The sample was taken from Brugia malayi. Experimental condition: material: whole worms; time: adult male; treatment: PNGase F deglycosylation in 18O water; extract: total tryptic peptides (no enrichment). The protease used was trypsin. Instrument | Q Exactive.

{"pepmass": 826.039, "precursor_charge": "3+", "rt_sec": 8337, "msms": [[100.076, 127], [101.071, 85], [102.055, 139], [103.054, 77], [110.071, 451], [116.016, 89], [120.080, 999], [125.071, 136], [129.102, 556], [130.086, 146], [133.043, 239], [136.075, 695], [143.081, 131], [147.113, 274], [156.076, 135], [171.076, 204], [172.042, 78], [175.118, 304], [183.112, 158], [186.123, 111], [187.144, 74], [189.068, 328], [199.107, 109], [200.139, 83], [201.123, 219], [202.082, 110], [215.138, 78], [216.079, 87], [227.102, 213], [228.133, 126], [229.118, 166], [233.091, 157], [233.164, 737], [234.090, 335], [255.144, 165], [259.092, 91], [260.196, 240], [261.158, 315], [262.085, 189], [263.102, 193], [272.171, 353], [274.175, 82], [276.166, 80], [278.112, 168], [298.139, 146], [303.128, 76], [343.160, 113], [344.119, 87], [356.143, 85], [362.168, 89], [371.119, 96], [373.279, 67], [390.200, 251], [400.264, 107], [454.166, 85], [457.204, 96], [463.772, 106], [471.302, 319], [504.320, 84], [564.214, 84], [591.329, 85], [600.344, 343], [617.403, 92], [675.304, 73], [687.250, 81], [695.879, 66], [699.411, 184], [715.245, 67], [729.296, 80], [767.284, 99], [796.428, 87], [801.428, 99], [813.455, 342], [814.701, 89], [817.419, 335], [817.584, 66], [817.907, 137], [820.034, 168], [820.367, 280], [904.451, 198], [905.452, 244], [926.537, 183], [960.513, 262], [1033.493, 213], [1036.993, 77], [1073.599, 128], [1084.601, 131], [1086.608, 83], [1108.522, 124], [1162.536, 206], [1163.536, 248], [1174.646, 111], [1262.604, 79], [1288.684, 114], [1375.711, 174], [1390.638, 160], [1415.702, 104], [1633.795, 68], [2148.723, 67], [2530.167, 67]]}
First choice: C[Carbamidomethyl]TGSGDHQFATDDGTLNVEAKPR [90%]
Modified residues: carbamidomethylation on C1 | Elemental formula: C101H158N32O39S | Calculated monoisotopic mass: 2475.1085 Da | Cleavages seen: 12 of 22
Assignments:
101.071  immonium Q
102.055  immonium E
110.071  immonium H
120.080  immonium F
133.043  a1
175.118  y1
202.082  int(GSG)
234.090  a2
255.144  y2-NH3
262.085  b2
272.171  y2
303.128  int(TGSG)
343.160  int(NVE)
400.264  y3
463.772  y8++
471.302  y4
600.344  y5
687.250  a7
699.411  y6
715.245  b7
767.284  b15-NH3++
796.428  y7-NH3
813.455  y7
820.034  precursor-H2O+++
820.367  precursor-NH3+++
926.537  y8
1084.601  y10
1415.702  y13